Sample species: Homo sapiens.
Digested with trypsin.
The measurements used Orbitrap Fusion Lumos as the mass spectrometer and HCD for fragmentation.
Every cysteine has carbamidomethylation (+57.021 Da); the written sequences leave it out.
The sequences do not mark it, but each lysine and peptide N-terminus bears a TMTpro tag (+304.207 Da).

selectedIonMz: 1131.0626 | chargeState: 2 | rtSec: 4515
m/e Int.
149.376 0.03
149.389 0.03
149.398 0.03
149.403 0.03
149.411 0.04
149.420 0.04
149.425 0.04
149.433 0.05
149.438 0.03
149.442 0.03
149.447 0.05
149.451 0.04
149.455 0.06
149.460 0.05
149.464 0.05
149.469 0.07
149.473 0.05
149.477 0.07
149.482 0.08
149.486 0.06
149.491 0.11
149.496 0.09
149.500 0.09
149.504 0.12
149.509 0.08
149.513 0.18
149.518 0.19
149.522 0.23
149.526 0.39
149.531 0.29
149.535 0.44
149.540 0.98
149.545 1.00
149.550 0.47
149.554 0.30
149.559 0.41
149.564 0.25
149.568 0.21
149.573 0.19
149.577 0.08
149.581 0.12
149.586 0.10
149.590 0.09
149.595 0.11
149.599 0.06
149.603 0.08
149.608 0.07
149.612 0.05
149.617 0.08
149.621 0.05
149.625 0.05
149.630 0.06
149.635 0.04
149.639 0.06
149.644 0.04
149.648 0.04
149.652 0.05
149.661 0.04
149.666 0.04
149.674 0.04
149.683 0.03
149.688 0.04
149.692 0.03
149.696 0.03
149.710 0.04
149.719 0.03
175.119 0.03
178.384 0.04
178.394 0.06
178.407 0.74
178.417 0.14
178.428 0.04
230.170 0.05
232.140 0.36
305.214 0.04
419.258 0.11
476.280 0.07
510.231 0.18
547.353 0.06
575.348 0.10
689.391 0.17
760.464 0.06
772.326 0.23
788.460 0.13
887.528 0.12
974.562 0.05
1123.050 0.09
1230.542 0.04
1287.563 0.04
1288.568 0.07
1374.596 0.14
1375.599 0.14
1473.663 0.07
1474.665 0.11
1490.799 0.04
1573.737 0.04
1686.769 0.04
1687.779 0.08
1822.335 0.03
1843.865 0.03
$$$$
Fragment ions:
mz,ion
175.12,y1+ +R
232.14,y2+ +G
510.23,y4+ +YD
772.33,y6+ +FD
1230.54,y10+
1287.56,y11+ +G
1374.60,y12+ +S
1473.66,y13+ +V
1686.77,y15+ +NV
419.26,b1+ +N
476.28,b2+ +G
575.35,b3+ +V
689.39,b4+ +N
788.46,b5+ +V
887.53,b6+ +V
974.56,b7+ +S
547.35,a3+
760.46,a5+
305.21,tag ion
1375.60,y12+ isotope
1474.67,y13+ isotope
Sequence: NGVNVVSGPVFDFDYDGR
ID confidence: 0.99
Could also be: none found
Mods: only the fixed ones; Mass error: +0.9 ppm; Share of listed intensity explained: 19%; Bonds covered: 12 of 17; Species: Homo sapiens; Stretches of unproven order: P9-D12, F13-D14, Y15-D16